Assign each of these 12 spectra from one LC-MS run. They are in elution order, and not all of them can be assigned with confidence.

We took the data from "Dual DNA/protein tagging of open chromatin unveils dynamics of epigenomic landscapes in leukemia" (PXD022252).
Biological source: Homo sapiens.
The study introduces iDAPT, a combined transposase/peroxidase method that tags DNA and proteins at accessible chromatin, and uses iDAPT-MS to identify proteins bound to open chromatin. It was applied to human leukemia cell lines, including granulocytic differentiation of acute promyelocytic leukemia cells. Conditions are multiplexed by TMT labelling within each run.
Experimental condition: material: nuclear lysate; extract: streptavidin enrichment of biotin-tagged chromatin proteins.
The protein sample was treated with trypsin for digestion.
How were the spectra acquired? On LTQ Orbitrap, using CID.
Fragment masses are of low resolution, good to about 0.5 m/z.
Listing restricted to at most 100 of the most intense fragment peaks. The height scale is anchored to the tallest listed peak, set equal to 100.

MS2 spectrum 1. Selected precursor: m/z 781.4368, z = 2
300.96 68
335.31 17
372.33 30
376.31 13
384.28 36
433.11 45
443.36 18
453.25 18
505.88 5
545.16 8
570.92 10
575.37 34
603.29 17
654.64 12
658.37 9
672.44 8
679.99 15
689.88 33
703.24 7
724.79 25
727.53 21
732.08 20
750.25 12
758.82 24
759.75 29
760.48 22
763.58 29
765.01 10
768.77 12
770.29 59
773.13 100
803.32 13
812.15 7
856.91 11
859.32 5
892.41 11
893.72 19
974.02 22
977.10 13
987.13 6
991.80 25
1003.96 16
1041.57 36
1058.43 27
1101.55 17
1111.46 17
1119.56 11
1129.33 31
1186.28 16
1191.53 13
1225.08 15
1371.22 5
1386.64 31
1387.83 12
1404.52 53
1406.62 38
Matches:
* (tmt)-AAAQTNSNAAGK(tmt) - 0.99
Bond coverage: 8 of 11
Protein's organism: Homo sapiens
Cleavage: one end was not made by the enzyme
Residues the ladder does not order: Q4-T5, N6-N8
Fragment matches:
b1: 300.96
y2: 433.11
y4: 575.37
b10: 1129.33
b2: 372.33
b9: 1058.43
b3: 443.36
b10-H2O: 1111.46
y9-H2O or a10: 1101.55
y1: 376.31
y9: 1119.56
b5: 672.44

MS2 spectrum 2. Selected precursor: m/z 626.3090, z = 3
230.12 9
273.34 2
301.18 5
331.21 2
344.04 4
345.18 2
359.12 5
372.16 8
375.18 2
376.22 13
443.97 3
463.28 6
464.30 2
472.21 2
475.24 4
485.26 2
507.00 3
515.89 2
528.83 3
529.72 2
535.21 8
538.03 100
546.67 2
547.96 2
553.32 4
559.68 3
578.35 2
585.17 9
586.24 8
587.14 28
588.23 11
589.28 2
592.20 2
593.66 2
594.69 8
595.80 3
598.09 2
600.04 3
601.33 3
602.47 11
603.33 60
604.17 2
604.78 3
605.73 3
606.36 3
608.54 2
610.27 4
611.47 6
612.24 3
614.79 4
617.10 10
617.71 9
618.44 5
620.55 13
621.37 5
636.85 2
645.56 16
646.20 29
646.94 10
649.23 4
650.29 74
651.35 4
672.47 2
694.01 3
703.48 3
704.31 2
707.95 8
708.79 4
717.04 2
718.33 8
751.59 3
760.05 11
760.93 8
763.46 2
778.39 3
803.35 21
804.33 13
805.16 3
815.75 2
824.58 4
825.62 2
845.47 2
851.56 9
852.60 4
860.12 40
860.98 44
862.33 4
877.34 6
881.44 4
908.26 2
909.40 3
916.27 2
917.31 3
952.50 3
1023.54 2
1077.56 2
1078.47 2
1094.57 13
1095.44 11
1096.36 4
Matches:
* (tmt)-EIDTDSTSQGESK(tmt) plus a sodium ion in place of a proton (+21.982 Da), site not determined - 0.90
Protein's organism: Homo sapiens
Fragment matches:
y8(2+): 538.03
b9(2+): 603.33
y10(2+): 646.20
b3: 587.14
b5: 803.35
parent-H2O(3+): 620.55
b5 iso1: 804.33
y1: 376.22
y12(2+): 760.05
b3 iso1: 588.23
b11(2+): 707.95
y2: 463.28
y11(2+): 703.48
y2 iso1: 464.30

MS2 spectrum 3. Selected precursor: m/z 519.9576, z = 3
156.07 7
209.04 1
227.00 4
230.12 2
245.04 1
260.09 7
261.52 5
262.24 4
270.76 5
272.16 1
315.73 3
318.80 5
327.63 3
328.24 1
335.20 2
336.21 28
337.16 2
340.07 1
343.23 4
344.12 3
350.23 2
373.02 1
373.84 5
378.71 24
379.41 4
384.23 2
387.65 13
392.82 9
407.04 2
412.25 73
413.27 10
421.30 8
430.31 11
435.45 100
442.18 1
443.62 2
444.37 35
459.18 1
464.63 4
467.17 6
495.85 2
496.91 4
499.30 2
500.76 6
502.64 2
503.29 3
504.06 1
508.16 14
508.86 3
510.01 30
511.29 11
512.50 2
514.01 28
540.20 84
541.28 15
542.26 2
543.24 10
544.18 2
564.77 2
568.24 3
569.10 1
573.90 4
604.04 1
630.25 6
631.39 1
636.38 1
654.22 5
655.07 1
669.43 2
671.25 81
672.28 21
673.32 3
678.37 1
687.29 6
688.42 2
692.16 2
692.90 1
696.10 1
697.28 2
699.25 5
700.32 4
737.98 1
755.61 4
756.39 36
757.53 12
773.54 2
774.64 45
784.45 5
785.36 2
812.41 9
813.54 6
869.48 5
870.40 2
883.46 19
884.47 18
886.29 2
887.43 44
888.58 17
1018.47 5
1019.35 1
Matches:
* (tmt)-TVLSGSIMQGT(-h2o)PR - 0.85
* something unlisted - 0.15
Bond coverage: 8 of 12
Protein's organism: Homo sapiens
Residues the ladder does not order: T1-V2, G10-R13
Fragment matches:
b7-H2O(2+): 435.45
y5: 540.20
y6: 671.25
y4: 412.25
b6: 774.64
b7: 887.43
b6-H2O: 756.39
b7(2+): 444.37
b8(2+): 510.01
parent-H2O(3+): 514.01
y6(2+): 336.21
b6-H2O(2+): 378.71
y6 iso1: 672.28
b7 iso1: 888.58
y5 iso1: 541.28
y10(2+): 508.16
b6(2+): 387.65
b6-H2O iso1: 757.53
b2: 430.31
b3: 543.24
y4 iso1: 413.27
y7(2+): 392.82
b5: 687.29
b4: 630.25
b8: 1018.47
y7: 784.45
b7-H2O: 869.48
y9(2+): 464.63
b9(2+): 573.90
b3 iso1: 544.18
b7-H2O iso1: 870.40
y7 iso1: 785.36
b5 iso1: 688.42
b4 iso1: 631.39
b8 iso1: 1019.35

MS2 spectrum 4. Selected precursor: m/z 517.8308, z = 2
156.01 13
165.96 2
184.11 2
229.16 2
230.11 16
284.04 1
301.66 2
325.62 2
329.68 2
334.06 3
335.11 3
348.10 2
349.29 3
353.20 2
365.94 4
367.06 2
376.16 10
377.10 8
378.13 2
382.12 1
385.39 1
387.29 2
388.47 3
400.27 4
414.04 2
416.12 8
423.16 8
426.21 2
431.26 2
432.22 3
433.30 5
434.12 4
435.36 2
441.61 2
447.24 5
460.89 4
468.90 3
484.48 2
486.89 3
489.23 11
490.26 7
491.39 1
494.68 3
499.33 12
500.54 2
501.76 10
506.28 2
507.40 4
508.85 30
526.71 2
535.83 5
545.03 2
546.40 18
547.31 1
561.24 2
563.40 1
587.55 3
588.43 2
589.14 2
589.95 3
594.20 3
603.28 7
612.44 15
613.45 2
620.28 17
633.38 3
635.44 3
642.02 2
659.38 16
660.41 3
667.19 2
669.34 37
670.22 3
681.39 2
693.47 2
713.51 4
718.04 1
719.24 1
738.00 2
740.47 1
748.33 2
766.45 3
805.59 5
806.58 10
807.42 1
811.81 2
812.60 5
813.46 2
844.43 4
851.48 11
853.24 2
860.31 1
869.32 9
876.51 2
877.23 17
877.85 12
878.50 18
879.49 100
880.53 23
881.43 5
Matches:
* (tmt)-GLVLGPIH - 0.99
Bond coverage: 6 of 7
Protein's organism: Homo sapiens
Cleavage: one end was not made by the enzyme
Residues the ladder does not order: G1-L2
Fragment matches:
b7: 879.49
b5: 669.34
parent-H2O(2+): 508.85
b7 iso1: 880.53
b4: 612.44
y1: 156.01
b3: 499.33
a7: 851.48
y4: 423.16
b2: 400.27
b6: 766.45
b5 iso1: 670.22
b4 iso1: 613.45

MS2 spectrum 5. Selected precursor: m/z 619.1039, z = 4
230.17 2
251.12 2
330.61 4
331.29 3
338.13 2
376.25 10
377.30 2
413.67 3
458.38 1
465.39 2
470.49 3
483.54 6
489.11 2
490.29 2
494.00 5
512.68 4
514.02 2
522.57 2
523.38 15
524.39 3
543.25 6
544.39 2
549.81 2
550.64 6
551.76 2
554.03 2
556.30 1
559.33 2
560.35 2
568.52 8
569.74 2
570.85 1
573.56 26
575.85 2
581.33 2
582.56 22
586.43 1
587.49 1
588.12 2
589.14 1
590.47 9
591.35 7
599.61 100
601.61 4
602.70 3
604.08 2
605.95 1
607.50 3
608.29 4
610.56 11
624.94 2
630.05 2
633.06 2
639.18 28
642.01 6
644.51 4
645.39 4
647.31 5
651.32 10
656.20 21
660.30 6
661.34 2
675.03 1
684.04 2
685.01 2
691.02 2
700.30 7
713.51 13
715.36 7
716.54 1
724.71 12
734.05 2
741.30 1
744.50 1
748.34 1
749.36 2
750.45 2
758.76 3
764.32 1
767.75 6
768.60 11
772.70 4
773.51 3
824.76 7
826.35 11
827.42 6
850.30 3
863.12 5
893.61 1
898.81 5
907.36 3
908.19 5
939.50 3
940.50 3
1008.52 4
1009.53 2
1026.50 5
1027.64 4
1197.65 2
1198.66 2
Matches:
* (tmt)-TPN(deam)GLILSHLPNGPTAHFK(tmt) - 0.95
Bond coverage: 11 of 18
Protein's organism: Homo sapiens
Residues the ladder does not order: P2-N3, G4-L5, P11-A16
Fragment matches:
y9(2+): 599.61
b10(2+): 639.18
b9-H2O(2+): 573.56
b9(2+): 582.56
y10(2+): 656.20
y2: 523.38
b5: 713.51
y11(2+): 724.71
b6: 826.35
b17(3+): 651.32
y1: 376.25
y9-H2O(2+): 590.47
b6 iso1: 827.42
y3: 660.30
b3: 543.25
b8: 1026.50
b8-H2O: 1008.52
b8 iso1: 1027.64
b1: 331.29
b7: 939.50
y2 iso1: 524.39
y9: 1197.65
y1 iso1: 377.30
y3 iso1: 661.34
b3 iso1: 544.39
y9 iso1: 1198.66

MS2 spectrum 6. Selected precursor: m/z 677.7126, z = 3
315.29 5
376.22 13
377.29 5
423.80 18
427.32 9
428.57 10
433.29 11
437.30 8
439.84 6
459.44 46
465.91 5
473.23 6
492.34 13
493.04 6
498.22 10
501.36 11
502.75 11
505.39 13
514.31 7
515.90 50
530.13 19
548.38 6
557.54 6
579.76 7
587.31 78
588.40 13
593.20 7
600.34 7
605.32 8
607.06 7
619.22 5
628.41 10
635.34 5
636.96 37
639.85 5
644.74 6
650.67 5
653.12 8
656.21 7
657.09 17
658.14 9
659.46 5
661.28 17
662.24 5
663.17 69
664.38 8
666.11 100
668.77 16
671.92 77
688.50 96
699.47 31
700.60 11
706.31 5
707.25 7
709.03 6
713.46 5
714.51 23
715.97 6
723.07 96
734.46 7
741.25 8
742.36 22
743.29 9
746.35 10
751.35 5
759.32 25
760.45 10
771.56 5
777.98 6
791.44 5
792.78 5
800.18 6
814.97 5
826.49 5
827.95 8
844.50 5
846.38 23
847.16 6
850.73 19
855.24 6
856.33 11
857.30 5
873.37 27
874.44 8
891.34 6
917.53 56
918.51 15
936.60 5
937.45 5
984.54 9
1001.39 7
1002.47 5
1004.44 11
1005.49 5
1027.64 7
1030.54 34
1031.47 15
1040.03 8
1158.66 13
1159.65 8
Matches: no reliable match

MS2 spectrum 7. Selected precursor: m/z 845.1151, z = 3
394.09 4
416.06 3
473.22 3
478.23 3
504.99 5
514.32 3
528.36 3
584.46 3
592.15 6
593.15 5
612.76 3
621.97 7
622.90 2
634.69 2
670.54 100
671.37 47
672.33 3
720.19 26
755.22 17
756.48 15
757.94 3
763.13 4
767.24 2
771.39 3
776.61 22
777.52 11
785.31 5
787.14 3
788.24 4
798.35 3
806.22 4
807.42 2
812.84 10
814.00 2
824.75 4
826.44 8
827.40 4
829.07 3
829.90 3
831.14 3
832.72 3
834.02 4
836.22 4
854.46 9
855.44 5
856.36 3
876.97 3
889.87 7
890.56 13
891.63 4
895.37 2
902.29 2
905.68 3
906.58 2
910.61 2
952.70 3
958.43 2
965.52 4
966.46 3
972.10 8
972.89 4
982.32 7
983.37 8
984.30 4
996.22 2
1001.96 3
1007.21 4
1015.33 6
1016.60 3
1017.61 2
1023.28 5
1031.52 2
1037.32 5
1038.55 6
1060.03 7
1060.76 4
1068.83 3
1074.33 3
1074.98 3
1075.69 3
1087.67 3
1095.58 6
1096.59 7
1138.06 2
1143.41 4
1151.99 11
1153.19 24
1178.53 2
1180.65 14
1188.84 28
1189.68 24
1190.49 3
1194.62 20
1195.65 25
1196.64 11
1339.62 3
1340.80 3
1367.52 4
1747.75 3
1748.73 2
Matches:
* (tmt)-WSQRPAVIGDVLQVYSGSEGR - 0.99
Bond coverage: 8 of 20
Protein's organism: Homo sapiens
Cleavage: one end was not made by the enzyme
Residues the ladder does not order: S2-D10, S16-E19, G20-R21
Fragment matches:
b10(2+): 670.54
b11(2+): 720.19
b12(2+): 776.61
y11: 1194.62
y7: 755.22
b19(2+): 1151.99
y8: 854.46
y9: 982.32
y6: 592.15
y10: 1095.58
y8 iso1: 855.44
b10: 1339.62
b10 iso1: 1340.80
b1: 416.06

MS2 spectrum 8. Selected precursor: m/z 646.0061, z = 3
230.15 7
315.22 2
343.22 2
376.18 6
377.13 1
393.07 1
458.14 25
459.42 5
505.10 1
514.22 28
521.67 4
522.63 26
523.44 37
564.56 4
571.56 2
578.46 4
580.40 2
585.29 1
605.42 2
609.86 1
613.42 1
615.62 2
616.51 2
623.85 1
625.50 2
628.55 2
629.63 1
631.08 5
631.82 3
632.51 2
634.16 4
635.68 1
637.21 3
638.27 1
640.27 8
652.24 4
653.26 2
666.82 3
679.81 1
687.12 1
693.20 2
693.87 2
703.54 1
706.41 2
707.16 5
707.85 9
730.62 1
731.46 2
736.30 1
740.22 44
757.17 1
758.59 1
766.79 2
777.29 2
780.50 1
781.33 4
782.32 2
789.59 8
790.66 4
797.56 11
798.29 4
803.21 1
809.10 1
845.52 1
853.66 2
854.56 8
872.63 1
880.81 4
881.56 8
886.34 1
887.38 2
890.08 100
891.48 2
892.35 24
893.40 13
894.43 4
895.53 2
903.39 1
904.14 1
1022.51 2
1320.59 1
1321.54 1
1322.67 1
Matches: none found

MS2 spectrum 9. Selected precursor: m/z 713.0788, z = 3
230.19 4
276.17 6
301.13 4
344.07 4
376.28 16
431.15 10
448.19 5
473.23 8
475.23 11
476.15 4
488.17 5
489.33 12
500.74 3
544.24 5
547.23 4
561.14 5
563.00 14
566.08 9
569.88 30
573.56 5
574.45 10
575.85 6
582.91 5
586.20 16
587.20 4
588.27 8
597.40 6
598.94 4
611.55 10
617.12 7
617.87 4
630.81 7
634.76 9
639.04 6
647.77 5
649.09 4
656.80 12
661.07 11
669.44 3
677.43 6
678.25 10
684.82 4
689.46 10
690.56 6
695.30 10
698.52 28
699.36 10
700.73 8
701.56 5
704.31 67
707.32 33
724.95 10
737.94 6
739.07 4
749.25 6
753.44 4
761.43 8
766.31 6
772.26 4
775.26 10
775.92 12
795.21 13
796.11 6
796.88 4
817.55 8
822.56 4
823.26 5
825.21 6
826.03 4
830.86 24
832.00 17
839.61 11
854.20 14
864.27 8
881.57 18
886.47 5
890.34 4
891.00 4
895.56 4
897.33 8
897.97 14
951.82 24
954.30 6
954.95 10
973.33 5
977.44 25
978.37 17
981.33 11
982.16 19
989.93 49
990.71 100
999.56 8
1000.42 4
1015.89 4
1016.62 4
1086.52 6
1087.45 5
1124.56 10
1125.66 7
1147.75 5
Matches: not identified

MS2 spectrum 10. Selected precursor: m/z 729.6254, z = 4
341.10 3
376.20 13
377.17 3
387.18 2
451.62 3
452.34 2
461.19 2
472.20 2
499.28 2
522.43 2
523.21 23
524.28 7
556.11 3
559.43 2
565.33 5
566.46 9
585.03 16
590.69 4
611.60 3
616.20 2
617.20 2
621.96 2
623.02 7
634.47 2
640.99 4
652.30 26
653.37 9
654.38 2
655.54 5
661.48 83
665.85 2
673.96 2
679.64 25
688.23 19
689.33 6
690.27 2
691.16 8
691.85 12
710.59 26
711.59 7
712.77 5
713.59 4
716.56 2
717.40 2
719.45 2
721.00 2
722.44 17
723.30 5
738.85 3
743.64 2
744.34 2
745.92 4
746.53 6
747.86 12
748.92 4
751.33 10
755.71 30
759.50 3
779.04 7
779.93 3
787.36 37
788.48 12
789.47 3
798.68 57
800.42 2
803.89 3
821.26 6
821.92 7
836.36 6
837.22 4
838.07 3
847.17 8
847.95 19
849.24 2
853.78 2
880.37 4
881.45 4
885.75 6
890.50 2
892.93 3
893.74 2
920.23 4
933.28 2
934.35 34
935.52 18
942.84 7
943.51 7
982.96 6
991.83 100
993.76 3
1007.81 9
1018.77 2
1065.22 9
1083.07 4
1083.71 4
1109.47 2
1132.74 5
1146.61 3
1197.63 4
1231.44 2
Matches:
* (tmt)-EISEVFPDQFIHLGGDEVEFK(tmt), carrying a sodium ion in place of a proton (+21.982 Da) at an undetermined site - 0.90
Protein's organism: Homo sapiens
Fragment matches:
y15(2+): 991.83
y15(3+): 661.48
b5: 787.36
b6: 934.35
y3: 652.30
y16(3+): 710.59
y2: 523.21
b4: 688.23
b6 iso1: 935.52
y1: 376.20
b5 iso1: 788.48
y11(2+): 747.86
y10(2+): 691.85
y4: 751.33
y8(2+): 566.46
y16(2+): 1065.22
b16(2+): 1007.81
y3 iso1: 653.37
y2 iso1: 524.28
y14(2+): 942.84
b4 iso1: 689.33
b12(2+): 836.36
b8: 1146.61
y1 iso1: 377.17
b13(2+): 892.93
b2: 472.20

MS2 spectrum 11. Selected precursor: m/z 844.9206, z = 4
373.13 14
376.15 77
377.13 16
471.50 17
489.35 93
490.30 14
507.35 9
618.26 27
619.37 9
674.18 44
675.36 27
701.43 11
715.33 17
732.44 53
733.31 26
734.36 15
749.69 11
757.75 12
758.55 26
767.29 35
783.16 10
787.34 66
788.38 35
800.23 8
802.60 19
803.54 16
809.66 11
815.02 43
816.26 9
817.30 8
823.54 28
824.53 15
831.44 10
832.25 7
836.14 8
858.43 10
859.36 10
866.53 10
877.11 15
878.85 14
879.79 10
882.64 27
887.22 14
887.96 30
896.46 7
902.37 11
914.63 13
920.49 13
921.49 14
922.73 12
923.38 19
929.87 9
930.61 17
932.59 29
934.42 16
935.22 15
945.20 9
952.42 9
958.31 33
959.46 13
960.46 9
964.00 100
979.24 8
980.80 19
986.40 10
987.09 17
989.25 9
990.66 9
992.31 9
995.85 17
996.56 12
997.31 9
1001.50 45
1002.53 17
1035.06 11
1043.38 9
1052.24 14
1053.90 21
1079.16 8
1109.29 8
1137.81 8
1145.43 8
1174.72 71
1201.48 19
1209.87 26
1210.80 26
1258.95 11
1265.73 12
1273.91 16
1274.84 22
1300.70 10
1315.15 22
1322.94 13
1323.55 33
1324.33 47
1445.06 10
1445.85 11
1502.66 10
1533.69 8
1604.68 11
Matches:
* GAEDPGFIFNNEQLAQMNEQLAQVNELK(tmt) - 0.99
Bond coverage: 13 of 27
Protein's organism: Homo sapiens
Residues the ladder does not order: G1-D4, P5-F7, N10-L14, M17-E19, Q20-Q23
Fragment matches:
y2: 489.35
y1: 376.15
b8: 787.34
y4: 732.44
b7: 674.18
b14(2+): 767.29
b8 iso1: 788.38
b24(2+): 1323.55
y12(2+): 823.54
y3: 618.26
y4 iso1: 733.31
b19(2+): 1053.90
b15(2+): 802.60
y4-NH3: 715.33
b9: 934.42
y1 iso1: 377.13
b4: 373.13
y2 iso1: 490.30
y5: 831.44
b16(2+): 866.53
y24(2+): 1502.66
y3 iso1: 619.37
b11-NH3: 1145.43

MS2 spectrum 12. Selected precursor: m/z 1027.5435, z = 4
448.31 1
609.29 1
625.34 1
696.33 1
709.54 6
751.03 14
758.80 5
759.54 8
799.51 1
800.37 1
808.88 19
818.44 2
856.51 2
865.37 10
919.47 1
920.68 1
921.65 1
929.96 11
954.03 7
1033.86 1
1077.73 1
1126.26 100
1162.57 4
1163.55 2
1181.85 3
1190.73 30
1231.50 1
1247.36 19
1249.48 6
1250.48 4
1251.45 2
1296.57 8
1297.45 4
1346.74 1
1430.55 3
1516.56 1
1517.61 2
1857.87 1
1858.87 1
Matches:
* (tmt)-AFGPSETNESPAVVLEPPVVSM(ox)EVSEPHILETLK(tmt) - 0.80
* something unlisted - 0.20
Fragment matches:
b14(2+): 808.88
y18(3+): 751.03
y14(2+) or b16(2+): 929.96
b15(2+): 865.37
y21(2+): 1296.57
b12(2+): 709.54
b10: 1249.48
b13(2+): 758.80
b9: 1162.57
b10 iso1: 1250.48
b9 iso1: 1163.55
b7: 919.47